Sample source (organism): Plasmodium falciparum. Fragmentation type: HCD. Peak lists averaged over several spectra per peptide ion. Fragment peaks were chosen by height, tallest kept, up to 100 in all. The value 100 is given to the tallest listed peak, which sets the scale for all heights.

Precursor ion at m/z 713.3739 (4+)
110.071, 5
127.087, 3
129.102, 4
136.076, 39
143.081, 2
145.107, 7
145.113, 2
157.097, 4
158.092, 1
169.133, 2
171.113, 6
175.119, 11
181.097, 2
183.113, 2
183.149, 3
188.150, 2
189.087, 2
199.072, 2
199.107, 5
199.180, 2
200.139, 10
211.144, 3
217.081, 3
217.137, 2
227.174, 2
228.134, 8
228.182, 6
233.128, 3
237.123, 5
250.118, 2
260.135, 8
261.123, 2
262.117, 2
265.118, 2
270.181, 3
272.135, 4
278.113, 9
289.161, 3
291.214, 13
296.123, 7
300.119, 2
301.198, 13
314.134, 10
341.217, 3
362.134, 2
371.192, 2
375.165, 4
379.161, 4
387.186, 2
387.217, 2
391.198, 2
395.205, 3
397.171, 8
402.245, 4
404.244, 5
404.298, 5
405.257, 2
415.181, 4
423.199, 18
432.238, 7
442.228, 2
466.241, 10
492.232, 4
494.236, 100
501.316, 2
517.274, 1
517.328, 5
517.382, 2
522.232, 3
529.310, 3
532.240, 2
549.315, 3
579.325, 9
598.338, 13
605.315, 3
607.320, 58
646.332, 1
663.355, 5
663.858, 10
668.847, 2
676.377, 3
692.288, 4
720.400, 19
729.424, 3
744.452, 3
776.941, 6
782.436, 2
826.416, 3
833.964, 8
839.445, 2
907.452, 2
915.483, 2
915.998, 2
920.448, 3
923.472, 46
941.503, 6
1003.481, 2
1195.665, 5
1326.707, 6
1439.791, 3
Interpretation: (itraq4)-DYAIPTDTYNILMK(itraq4)PYNFLNR
ID confidence: firm
Molecular formula: C126[13C]6H200N30[15N]2O36S; Share of listed intensity explained: 79%; Order taken from the database: P5-D7, T8-Y9
Marked peaks: 494.236 b3 | 607.320 b4 | 923.472 y7 | 136.076 immonium Y | 720.400 y10²⁺ | 423.199 b2 | 598.338 y8²⁺ | 175.119 y1 | 200.139 internal-NI-CO | 663.858 y9²⁺ | 314.134 internal-PTD | 466.241 a3 | 579.325 a4 | 278.113 internal-YN | 260.135 b1 | 228.134 internal-NI | 833.964 y12²⁺ | 145.107 tag ion | 296.123 internal-PTD-H2O | 171.113 internal-PT-CO | 1326.707 y9 | 776.941 y11²⁺ | 663.355 y5 | 517.328 internal-LMK(itraq4) | 404.244 internal-MK(itraq4) | 199.107 internal-PT | 237.123 internal-TY-CO | 1195.665 y8 | 692.288 internal-PTDTYN | 415.181 internal-PTDT | 379.161 internal-TYN | 375.165 internal-PYN | 402.245 y3 | 272.135 y2-NH3 | 826.416 y6 | 289.161 y2 | 549.315 y4 | 341.217 internal-NIL | 1439.791 y10 | 395.205 a2 | 217.081 internal-TD | 183.149 internal-IP-CO | 211.144 internal-IP | 233.128 internal-PY-CO | 920.448 b7 | 522.232 internal-PYNF | 199.180 internal-IL-CO | 391.198 internal-YNI | 181.097 internal-PT-H2O | 1003.481 b8-H2O | 189.087 internal-TD-CO | 262.117 internal-NF | 250.118 internal-YN-CO | 261.123 internal-PY | 265.118 internal-TY | 227.174 internal-IL | 199.072 internal-TD-H2O | 158.092 y1-NH3 | 646.332 y5-NH3